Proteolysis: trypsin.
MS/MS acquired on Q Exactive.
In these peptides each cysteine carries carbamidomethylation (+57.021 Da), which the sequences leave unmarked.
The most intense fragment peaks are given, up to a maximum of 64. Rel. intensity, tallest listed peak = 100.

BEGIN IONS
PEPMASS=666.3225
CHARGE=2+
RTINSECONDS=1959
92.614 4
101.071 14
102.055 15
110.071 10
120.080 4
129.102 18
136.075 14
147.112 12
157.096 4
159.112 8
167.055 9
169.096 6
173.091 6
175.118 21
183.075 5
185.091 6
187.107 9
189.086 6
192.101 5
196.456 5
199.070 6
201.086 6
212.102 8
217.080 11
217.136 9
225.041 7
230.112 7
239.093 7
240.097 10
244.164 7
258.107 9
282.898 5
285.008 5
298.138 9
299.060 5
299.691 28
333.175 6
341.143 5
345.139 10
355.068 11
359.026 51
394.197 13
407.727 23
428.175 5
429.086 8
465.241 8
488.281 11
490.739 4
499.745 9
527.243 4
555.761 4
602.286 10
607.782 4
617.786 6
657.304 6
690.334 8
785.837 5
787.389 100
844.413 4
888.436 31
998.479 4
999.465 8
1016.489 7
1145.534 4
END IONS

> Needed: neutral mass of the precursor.
1330.630 Da, obtained as 2 × (m/z − 1.00728).

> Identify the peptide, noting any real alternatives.
VSEQTPSDELAR
Confidence in the match: 0.99

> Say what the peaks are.
175.118 is y1+ | 488.281 is y4+ | 690.334 is y6+ | 787.389 is y7+ | 394.197 is y7++ | 888.436 is y8+ | 1016.489 is y9+ | 1145.534 is y10+ | 187.107 is b2+ | 998.479 is y9-H2O+ | 999.465 is y9-NH3+ | 499.745 is y9-H2O++ | 607.782 is y11-H2O++ | 169.096 is b2-H2O+ | 298.138 is b3-H2O+ | 527.243 is b5-H2O+ | 159.112 is a2+ | 345.139 is int(SEQ) | 101.071 is imm. Q | 102.055 is imm. E